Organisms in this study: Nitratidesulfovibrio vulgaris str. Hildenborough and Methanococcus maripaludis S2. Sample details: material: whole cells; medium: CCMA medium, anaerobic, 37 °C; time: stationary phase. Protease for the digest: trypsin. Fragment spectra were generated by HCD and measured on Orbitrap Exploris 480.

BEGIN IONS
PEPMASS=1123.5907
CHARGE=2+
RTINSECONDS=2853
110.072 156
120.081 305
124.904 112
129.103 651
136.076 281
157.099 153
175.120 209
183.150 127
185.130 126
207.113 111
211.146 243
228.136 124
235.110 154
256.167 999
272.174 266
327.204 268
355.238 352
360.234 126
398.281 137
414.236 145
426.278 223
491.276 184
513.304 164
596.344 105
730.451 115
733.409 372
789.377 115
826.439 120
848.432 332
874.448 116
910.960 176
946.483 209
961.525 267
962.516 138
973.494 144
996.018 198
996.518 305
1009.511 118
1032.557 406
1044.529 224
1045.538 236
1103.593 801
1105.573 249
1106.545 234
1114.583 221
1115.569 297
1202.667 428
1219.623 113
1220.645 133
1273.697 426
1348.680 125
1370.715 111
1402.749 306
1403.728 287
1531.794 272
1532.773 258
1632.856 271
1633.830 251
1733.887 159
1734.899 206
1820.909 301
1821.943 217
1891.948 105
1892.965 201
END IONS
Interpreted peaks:
- 360.234: y(3)
- 491.276: y(4)
- 733.409: y(6)
- 848.432: y(7)
- 961.525: y(8)
- 1032.557: y(9)
- 1103.593: y(10)
- 1202.667: y(11)
- 1273.697: y(12)
- 1402.749: y(13)
- 1531.794: y(14)
- 1632.856: y(15)
- 1733.887: y(16)
- 1820.909: y(17)
- 910.960: y(17)²⁺
- 1891.948: y(18)
- 946.483: y(18)²⁺
- 996.018: y(19)²⁺
- 1045.538: y(20)²⁺
- 157.099: b(2)
- 256.167: b(3)
- 355.238: b(4)
- 426.278: b(5)
- 513.304: b(6)
- 973.494: b(10)
- 1044.529: b(11)
- 596.344: b(7)-H2O
- 826.439: b(9)-H2O
- 129.103: a(2)
- 398.281: a(5)
- 1114.583: parent-H2O²⁺
- 185.130: int. AL
- 996.518: y(19)²⁺ 13C
- 1734.899: y(16) 13C
- 1892.965: y(18) 13C
Match: GVVVASTTEEAVAALDEIMGRK
Reliability: very strong
Elemental formula: C95H164N26O34S
Precursor mass error: +2.0 ppm
Matched intensity: 65%
Cleavages seen: 17 of 21
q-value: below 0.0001
Taxon: Nitratidesulfovibrio vulgaris
Neutral mass: 2245.167 Da
Residues the ladder does not order: G1-V2, E17-I18, G20-K22